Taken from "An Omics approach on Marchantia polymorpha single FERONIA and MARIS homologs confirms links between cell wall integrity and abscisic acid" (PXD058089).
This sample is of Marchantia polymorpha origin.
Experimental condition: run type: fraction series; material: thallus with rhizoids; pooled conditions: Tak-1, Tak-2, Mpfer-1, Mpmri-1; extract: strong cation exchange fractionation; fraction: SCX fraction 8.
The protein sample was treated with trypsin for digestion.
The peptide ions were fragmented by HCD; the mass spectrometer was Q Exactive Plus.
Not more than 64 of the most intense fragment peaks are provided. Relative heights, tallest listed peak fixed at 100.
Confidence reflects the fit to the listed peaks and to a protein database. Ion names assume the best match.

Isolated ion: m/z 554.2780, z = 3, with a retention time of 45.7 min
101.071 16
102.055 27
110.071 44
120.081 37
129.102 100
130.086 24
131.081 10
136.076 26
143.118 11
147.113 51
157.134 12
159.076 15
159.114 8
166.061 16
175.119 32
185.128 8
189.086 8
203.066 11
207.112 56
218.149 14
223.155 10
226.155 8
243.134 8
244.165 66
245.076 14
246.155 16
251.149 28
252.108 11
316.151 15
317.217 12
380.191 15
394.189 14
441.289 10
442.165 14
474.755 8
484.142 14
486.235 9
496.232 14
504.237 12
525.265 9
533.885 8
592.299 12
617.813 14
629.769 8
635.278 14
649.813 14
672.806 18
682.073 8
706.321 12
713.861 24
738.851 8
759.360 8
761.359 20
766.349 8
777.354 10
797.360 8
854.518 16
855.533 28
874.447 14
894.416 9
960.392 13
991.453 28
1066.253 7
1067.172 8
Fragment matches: 147.113 is y1, 218.149 is y2, 317.217 is y3, 159.114 is y3(2+), 761.359 is y7, 874.447 is y8, 592.299 is y11(2+), 649.813 is y12(2+), 713.861 is y13(2+), 525.265 is y14(3+), 394.189 is b7(2+), 672.806 is b12(2+), 129.102 is y1-H2O, 130.086 is y1-NH3, 207.112 is a2, 380.191 is int HIE, 102.055 is immonium E, 110.071 is immonium H, 120.081 is immonium F
Candidate peptides:
* SFKDTAHIEAEDVAK | 99%
Molecular formula: C72H113N19O26; Calculated mass: 1659.8104 Da; Mass error: +1.1 ppm; Backbone bonds with an ion: 9 of 14; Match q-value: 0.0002; From protein: Glycine cleavage system P protein (AXG93_1062s1130, A0A176W5Y8); Residues: 898-912; Precursor neutral mass: 1659.812 Da